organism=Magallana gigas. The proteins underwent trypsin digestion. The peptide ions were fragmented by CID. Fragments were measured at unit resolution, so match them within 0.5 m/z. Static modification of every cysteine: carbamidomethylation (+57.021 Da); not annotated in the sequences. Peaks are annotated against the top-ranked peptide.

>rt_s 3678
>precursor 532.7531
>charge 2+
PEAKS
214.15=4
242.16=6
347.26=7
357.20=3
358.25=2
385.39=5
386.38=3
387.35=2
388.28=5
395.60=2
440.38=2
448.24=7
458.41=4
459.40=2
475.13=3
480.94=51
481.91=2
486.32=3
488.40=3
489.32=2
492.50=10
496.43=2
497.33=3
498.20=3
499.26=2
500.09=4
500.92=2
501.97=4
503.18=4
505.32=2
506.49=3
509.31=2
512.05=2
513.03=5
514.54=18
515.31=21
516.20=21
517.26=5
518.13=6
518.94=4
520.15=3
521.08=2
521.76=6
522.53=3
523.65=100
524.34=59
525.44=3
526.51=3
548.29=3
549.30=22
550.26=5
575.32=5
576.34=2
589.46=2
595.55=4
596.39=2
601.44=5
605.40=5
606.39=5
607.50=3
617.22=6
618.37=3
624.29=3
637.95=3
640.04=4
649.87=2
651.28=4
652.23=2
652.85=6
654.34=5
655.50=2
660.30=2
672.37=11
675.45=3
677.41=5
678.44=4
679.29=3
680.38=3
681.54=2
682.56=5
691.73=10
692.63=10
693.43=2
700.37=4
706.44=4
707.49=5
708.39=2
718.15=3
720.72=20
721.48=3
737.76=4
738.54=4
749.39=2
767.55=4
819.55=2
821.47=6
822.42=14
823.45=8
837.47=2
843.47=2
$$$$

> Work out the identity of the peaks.
y3 +GDR = 347.26, y4 +T = 448.24, y5 +T = 549.30, y6 +Q = 677.41, b3 +[-17.0265]-QYL = 388.28, b4 +Q = 516.20, b5 +T = 617.22, b6-H2O = 700.37, parent-H2O(2+) = 523.65, b4 M+1 = 517.26, y5 M+1 = 550.26, b5 M+1 = 618.37

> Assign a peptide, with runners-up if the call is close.
[-17.0265]-QYLQTTGDR
Confidence in the match: fairly confident, 90%
Could also be: none close

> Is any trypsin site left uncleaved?
Count: 0.

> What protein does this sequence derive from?
Succinate dehydrogenase [ubiquinone] iron-sulfur subunit, mitochondrial (A0A8W8KI85), residues 170 to 178; number of other genes with the same peptide: 7.

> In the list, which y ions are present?
y3, y4, y5 and y6.